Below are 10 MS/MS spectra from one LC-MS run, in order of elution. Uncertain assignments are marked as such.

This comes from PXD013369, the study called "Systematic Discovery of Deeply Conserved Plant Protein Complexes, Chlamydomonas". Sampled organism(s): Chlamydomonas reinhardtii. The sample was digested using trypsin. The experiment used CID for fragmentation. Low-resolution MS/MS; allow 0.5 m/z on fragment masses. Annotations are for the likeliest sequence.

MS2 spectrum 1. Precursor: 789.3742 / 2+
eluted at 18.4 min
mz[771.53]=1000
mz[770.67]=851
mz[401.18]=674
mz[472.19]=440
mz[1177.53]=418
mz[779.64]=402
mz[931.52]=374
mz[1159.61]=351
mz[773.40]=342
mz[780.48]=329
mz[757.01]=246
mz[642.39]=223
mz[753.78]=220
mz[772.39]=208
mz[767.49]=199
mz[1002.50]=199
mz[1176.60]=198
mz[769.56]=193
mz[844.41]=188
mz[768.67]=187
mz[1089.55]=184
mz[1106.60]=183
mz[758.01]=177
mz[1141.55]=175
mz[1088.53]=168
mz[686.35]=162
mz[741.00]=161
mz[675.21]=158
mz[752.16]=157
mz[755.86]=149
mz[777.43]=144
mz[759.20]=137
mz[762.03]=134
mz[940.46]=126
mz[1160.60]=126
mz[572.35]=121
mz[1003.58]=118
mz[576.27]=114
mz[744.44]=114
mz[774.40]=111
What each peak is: 401.18 = y3 | 472.19 = y4 | 576.27 = b7 | 686.35 = y6 | 753.78 = y16++ | 773.40 = y7 | 774.40 = y7 13C | 777.43 = a10 | 844.41 = y8 | 931.52 = y9 | 1002.50 = y10 | 1003.58 = y10 13C | 1088.53 = b13-H2O | 1089.55 = y11 | 1106.60 = b13 | 1159.61 = b14-H2O or y12-NH3 | 1176.60 = y12 | 1177.53 = b14
Leading candidate: ATASASSASASDVAPER (99%)
Source protein: Uncharacterized protein (CHLRE_07g345500v5, A0A2K3DKY9); Order not shown by the fragments: T2-A5, D12-V13, P15-R17

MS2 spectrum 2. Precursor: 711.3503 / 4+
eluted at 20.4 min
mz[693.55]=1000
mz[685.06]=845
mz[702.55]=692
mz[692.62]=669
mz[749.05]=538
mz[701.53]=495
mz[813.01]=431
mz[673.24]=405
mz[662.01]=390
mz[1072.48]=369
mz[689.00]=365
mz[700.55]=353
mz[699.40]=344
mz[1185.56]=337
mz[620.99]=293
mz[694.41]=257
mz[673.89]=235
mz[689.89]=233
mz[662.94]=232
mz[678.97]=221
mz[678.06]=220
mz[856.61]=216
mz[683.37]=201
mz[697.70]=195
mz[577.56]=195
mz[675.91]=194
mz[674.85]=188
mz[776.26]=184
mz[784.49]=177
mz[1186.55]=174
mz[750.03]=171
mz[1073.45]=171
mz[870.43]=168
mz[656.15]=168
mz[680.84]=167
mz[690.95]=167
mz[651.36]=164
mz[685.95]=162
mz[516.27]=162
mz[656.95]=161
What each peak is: 516.27 = b7 | 577.56 = y13++ | 620.99 = y14++ | 673.24 = b18++ | 685.06 = y16++ | 689.00 = y26+++ | 701.53 = y8 | 749.05 = y18++ | 784.49 = y19++ | 813.01 = y20++ | 856.61 = y21++
Leading candidate: AASSAGASSSGPGAASGAAGGASPLQGGGGSGKPAK at M+1 (90%)
Source protein: Uncharacterized protein (CHLRE_12g510000v5, A0A2K3D2N5); Order not shown by the fragments: A1-A7, G11-A15, A19-G20, G21-A22, P24-G28, G29-K36

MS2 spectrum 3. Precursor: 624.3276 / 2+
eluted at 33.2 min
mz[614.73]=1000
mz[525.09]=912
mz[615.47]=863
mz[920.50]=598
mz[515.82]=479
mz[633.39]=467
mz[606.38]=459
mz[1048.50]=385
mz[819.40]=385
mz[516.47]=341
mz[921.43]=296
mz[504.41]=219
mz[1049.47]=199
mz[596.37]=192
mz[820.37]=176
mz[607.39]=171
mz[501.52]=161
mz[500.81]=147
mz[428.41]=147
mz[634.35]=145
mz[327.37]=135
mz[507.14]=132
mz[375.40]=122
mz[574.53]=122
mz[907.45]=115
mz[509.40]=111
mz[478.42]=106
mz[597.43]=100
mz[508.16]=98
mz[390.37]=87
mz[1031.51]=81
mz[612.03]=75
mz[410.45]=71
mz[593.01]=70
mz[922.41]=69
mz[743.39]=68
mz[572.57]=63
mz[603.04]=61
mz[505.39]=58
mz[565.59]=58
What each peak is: 327.37 = b3 | 375.40 = y3 | 428.41 = b4 | 504.41 = y4 | 505.39 = y4 13C | 525.09 = y8++ | 565.59 = y9-H2O++ | 574.53 = y9++ | 596.37 = b5-H2O | 614.73 = prec-H2O++ | 633.39 = y5 | 634.35 = y5 13C | 743.39 = b6 | 819.40 = y6 | 820.37 = y6 13C | 920.50 = y7 | 921.43 = y7 13C | 1031.51 = y8-NH3 | 1048.50 = y8 | 1049.47 = y8 13C
Leading candidate: VVQTWEETVR at M+1 (99%)
Source protein: Uncharacterized protein (CHLRE_17g718650v5, A0A2K3CQ53); Order not shown by the fragments: T8-R10

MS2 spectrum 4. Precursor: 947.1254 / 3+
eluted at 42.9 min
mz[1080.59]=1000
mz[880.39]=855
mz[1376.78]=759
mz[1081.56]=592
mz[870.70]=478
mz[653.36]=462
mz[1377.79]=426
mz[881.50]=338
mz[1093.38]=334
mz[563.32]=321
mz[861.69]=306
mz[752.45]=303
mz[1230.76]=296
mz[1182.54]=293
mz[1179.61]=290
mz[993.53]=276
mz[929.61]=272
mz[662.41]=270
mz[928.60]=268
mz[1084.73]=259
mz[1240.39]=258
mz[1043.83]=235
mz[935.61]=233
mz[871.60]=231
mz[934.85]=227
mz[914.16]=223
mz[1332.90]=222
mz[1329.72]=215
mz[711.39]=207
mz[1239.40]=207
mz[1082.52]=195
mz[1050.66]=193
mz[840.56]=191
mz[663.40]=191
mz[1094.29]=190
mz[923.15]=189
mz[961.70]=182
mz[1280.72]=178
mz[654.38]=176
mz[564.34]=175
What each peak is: 653.36 = y5 | 654.38 = y5 13C | 752.45 = y6 | 870.70 = b15-H2O++ | 880.39 = y7 | 881.50 = y7 13C | 914.16 = b16-H2O++ | 923.15 = b16++ | 993.53 = y8 | 1043.83 = b18++ | 1080.59 = y9 | 1081.56 = y9 13C | 1093.38 = b19++ | 1179.61 = y10 | 1182.54 = b10-H2O | 1239.40 = b21++ | 1280.72 = y11
Leading candidate: KSQTFTTYQDQQTTVSIQVYEGER at M+2 (80%)

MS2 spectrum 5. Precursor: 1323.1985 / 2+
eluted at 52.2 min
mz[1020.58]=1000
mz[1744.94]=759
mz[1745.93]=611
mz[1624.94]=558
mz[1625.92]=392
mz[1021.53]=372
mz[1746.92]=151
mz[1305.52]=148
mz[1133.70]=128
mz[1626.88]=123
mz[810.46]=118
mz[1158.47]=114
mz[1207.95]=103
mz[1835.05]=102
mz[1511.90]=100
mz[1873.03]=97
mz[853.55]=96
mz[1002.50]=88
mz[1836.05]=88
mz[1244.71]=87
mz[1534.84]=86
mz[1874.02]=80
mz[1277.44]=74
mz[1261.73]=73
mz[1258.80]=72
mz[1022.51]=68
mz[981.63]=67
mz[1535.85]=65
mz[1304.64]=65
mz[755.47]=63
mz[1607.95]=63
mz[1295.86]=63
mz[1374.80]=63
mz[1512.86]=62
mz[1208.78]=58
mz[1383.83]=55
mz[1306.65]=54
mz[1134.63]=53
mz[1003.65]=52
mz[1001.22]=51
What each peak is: 755.47 = b8-NH3 | 810.46 = y7 | 1001.22 = y18++ | 1002.50 = y9-H2O | 1020.58 = y9 | 1021.53 = y9 13C | 1133.70 = y10 | 1134.63 = y10 13C | 1158.47 = y21++ | 1207.95 = y22++ | 1244.71 = y11-NH3 | 1261.73 = y11 | 1374.80 = y12 | 1383.83 = b13 | 1511.90 = b14 | 1512.86 = b14 13C | 1534.84 = y13 | 1535.85 = y13 13C | 1607.95 = b15-NH3 | 1624.94 = b15 | 1625.92 = b15 13C | 1744.94 = y15 | 1745.93 = y15 13C | 1835.05 = b17 | 1836.05 = b17 13C | 1873.03 = y16
Leading candidate: MVVSNLGAKPLC[Carbamidomethyl]IQIPIGSEDQFK at M+1 (90%)
Source protein: Elongation factor G, chloroplastic (CHLRE_02g076250v5, A0A2K3E076); Order not shown by the fragments: M1-V2, S4-L6, G7-A8, P10-L11, P16-I17, G18-K24

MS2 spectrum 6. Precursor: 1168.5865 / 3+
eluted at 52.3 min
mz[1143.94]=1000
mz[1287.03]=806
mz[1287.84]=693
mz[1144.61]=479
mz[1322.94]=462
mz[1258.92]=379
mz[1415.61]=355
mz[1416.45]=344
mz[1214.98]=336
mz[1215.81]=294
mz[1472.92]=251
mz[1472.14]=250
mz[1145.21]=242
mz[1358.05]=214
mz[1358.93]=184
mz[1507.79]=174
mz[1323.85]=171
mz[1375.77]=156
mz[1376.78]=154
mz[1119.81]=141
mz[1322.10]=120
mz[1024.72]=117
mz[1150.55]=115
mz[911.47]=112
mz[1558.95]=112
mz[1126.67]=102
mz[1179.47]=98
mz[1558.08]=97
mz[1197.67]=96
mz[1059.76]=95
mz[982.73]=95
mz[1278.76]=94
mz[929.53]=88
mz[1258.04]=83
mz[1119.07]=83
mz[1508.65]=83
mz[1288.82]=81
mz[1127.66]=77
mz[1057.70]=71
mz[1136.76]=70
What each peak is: 911.47 = b10-H2O | 929.53 = b10 | 1024.72 = y22++ | 1126.67 = b13-H2O | 1127.66 = b13-H2O 13C | 1143.94 = y25++ | 1197.67 = b14-H2O | 1214.98 = y27++ | 1258.92 = y28++ | 1287.03 = y29++ | 1322.94 = y30++ | 1415.61 = y32++ | 1472.14 = y33++ | 1507.79 = y34++
Leading candidate: LMAATALDAAGSAAPAAGGEGGEGKPAAGGFSN[Deamidated]LLDSVK at M+2 (65%); else LMAATALDAAGSAAPAAGGEGGEGKPAAGGFSNLLDSVK at M+3 (25%)
Source protein: Uncharacterized protein (CHLRE_03g161550v5, A8IFZ1)

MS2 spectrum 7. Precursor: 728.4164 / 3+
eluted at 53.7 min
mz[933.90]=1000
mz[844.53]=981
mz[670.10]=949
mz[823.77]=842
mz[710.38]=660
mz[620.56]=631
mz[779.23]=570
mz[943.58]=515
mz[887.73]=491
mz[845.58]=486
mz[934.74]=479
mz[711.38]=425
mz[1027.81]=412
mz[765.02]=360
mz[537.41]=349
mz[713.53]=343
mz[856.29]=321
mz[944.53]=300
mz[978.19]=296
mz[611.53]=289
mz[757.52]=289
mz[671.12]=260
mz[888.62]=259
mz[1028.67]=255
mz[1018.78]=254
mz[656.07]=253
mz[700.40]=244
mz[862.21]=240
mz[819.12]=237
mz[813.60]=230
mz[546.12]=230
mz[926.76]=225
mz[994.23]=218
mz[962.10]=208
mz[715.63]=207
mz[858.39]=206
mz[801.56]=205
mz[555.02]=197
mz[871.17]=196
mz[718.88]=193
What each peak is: 537.41 = b5 | 555.02 = b10++ | 611.53 = b11-H2O++ or y6-NH3 | 620.56 = b11++ | 670.10 = b12++ | 713.53 = b13++ | 757.52 = y7 | 813.60 = b15++ | 823.77 = y15++ | 844.53 = y8 | 845.58 = y8 13C | 926.76 = b17++ | 943.58 = y9 | 944.53 = y9 13C | 962.10 = b18++ | 978.19 = y18++ | 1018.78 = b19++ or y19-H2O++ | 1027.81 = y19++
Leading candidate: KVATHPPYITMVSEAILALK at M+1 (99%)
Source protein: Histone H1 (ch1, Q39576); Order not shown by the fragments: A3-H5, P6-T10, E14-A15, L19-K20

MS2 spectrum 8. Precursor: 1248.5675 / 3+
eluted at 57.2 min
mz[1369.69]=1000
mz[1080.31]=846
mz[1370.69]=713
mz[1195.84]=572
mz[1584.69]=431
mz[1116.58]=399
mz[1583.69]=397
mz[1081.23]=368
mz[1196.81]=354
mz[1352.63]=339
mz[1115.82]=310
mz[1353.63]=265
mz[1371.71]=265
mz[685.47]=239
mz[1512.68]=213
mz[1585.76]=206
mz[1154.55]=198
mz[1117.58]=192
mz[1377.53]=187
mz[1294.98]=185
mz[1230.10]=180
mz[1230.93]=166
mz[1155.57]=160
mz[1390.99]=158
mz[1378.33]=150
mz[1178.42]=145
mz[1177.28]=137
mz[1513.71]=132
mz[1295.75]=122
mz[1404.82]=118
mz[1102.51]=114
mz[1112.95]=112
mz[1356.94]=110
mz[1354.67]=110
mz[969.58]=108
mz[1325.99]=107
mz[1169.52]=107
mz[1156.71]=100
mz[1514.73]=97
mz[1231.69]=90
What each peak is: 685.47 = y13++ | 969.58 = y9 | 1080.31 = y21++ | 1115.82 = y22++ | 1116.58 = y10 | 1117.58 = y10 13C | 1154.55 = b10 | 1155.57 = b10 13C | 1195.84 = y23++ | 1294.98 = y25++ | 1352.63 = b12 | 1353.63 = b12 13C | 1369.69 = y13 | 1370.69 = y13 13C | 1404.82 = y27++ | 1512.68 = b13 | 1513.71 = b13 13C | 1583.69 = b14 | 1584.69 = b31-H2O++
Leading candidate: GQVELDEYGYVVC[Carbamidomethyl]APGTC[Carbamidomethyl]STSVPGVFAAGDVMDYK at M+2 (60%)

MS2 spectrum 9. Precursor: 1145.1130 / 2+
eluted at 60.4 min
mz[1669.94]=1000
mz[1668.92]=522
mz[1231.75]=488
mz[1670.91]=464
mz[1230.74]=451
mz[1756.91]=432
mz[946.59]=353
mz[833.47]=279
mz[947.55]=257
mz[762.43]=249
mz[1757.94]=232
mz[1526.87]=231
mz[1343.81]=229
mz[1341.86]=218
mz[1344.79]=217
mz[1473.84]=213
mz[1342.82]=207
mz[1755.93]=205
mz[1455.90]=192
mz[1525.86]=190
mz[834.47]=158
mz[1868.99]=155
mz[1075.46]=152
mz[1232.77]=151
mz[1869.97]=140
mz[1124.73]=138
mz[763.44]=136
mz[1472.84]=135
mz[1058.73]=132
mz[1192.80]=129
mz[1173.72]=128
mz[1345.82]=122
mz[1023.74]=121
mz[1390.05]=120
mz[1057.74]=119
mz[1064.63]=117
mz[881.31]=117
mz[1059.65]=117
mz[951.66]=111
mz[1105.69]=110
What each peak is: 762.43 = y8 | 763.44 = y8 13C | 833.47 = y9 | 834.47 = y9 13C | 946.59 = y10 | 947.55 = y10 13C | 1057.74 = b10 | 1059.65 = y11 | 1173.72 = y12 | 1230.74 = y13 | 1341.86 = b13 | 1342.82 = b13 13C | 1343.81 = y14 | 1344.79 = y14 13C | 1472.84 = y15 | 1525.86 = b15 | 1668.92 = y17 | 1669.94 = a17 | 1755.93 = y18 | 1868.99 = y19 | 1869.97 = y19 13C
Leading candidate: VTFALSPVELGNILAGDAVASDK at M+2 (90%); else VTFALSPVELGN[Deamidated]ILAGDAVASDK at M+1 (5%)
Order not shown by the fragments: V1-A4, P7-V8, G16-K23

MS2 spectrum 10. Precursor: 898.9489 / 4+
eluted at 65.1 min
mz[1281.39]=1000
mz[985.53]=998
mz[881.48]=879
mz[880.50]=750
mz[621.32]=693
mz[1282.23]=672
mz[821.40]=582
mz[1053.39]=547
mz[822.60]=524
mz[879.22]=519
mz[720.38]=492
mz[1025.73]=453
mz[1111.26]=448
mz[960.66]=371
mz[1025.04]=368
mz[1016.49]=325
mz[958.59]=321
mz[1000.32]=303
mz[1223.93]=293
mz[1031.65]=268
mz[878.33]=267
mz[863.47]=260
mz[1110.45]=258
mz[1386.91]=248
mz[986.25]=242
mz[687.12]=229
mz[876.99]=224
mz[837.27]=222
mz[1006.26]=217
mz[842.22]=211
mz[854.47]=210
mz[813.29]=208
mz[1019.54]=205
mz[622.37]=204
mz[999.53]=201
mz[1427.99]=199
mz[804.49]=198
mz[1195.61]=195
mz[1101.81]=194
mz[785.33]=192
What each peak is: 621.32 = y5 | 622.37 = y5 13C | 687.12 = y12++ | 720.38 = y6 | 804.49 = b7 | 821.40 = y7 | 837.27 = b15++ | 879.22 = y15++ | 960.66 = y16++ | 999.53 = b9-NH3 | 1006.26 = y26+++ | 1016.49 = b9 | 1025.04 = y17++ | 1031.65 = y9 | 1053.39 = b18++ | 1110.45 = b19++ or y19++ | 1223.93 = b21++ | 1281.39 = b22++
Leading candidate: GYDQLLNLVIDEAVEYLRDPEDPLTVTDETR at M+1 (90%)
Source protein: Sm domain-containing protein (CHLRE_03g164101v5, A8IFM6); Order not shown by the fragments: G1-L5, L6-N7, L8-V9, I10-V14, L17-R18, P20-E21, P23-L24, T27-R31